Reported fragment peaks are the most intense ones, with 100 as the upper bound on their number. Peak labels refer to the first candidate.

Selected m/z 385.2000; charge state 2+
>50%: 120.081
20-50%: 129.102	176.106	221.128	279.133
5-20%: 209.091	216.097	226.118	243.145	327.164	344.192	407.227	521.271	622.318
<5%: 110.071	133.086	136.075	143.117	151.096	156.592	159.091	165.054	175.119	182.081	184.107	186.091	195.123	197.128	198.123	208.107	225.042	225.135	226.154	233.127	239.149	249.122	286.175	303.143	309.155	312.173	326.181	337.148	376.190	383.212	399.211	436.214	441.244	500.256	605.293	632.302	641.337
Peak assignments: 120.081 [F immonium], 136.075 [Y immonium], 182.081 [y1], 216.097 [int TN], 221.128 [a2], 226.154 [int KP], 243.145 [int NK], 249.122 [b2], 279.133 [y2], 326.181 [int TNK-H2O], 344.192 [int TNK], 376.190 [precursor-H2O²⁺], 407.227 [y3], 441.244 [int TNKP], 521.271 [y4], 605.293 [y5-NH3], 622.318 [y5]
Matches:
1) FTNKPY, 0.90
Modifications: none
Chemical formula: C37H52N8O10
Mass error: +6.2 ppm
Protein: DNA-binding protein REPIN1 (REPIN1, Q9BWE0)
Protein's organism: Homo sapiens

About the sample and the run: Species of origin: Homo sapiens. Fragmented by HCD.